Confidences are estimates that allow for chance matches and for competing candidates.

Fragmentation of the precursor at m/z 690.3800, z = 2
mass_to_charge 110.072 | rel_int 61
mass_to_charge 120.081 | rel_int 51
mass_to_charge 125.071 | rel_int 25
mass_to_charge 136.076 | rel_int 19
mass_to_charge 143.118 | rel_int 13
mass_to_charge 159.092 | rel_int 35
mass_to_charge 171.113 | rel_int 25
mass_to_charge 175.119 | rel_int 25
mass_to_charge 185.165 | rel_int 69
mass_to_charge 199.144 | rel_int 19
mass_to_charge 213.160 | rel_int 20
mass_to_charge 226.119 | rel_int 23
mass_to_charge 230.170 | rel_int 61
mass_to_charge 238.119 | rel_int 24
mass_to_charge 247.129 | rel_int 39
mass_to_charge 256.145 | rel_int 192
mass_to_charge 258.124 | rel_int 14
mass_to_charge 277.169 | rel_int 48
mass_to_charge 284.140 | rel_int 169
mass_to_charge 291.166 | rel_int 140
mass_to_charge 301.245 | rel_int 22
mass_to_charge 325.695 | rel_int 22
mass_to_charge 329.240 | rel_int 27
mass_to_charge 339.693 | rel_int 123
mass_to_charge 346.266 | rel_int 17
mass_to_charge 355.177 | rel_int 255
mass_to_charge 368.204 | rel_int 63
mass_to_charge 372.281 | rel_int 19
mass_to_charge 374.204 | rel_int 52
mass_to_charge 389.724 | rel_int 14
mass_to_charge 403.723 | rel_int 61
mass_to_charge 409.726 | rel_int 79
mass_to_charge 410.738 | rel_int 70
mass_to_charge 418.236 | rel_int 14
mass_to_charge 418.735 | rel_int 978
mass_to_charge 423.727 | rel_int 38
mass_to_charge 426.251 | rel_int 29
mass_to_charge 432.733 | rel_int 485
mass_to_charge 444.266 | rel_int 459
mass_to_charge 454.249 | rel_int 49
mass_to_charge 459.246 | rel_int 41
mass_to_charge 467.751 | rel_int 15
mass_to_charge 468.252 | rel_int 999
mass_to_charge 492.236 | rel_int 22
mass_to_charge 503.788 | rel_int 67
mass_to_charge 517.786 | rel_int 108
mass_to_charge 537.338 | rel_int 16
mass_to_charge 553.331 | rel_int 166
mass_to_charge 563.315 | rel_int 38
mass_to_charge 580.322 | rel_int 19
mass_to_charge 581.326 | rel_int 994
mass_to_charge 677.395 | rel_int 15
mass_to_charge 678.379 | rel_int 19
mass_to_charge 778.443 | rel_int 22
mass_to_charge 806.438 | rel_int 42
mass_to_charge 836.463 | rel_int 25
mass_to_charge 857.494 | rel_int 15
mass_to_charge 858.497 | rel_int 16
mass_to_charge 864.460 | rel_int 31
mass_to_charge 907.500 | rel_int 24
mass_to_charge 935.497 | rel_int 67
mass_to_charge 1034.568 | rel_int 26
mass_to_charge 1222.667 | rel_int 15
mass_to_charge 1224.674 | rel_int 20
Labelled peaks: b6(2+) = 468.25; b3 = 581.33; b5(2+) = 432.73; b2 = 444.27; int(PWA) = 355.18; int(PW-28) = 256.15; int(PW) = 284.14; a3 = 553.33; b7(2+) = 517.79; int(VI-28) = 185.17; b6 = 935.50; H immonium = 110.07; whole tag = 230.17; int(PWAV) = 454.25; b6-18(2+) = 459.25; y2 = 247.13; b3-18 = 563.32; b5-18(2+) = 423.73; W immonium = 159.09; b5 = 864.46; b1 = 329.24; b7 = 1034.57; a5 = 836.46; int(AV) = 171.11; a6 = 907.50; a1 = 301.25; int(HPWA) = 492.24; int(VI) = 213.16; int(VV) = 199.14; b4 = 678.38; int(WA) = 258.12; int(AV-28) = 143.12
Putative peptide: [TMT6plex]-VDHPWAVVID
Certainty: very strong, 99%
Modifications: a TMT 6/10/11-plex tag on the N-terminus | Formula: C62[13C]4H99N14[15N]O17 | Error: +0.5 ppm | Share of listed intensity explained: 68% | Precursor neutral mass: 1378.745 Da | Order taken from the database: I9-D10

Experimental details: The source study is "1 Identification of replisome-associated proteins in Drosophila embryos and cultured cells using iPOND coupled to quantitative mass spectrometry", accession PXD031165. Derived from Drosophila melanogaster. Experimental condition: extract: iPOND streptavidin pull-down of EdU-labelled nascent chromatin; multiplexed conditions: EdU pulse and thymidine chase replicates. Digestion was done with trypsin. The experiment used HCD for fragmentation.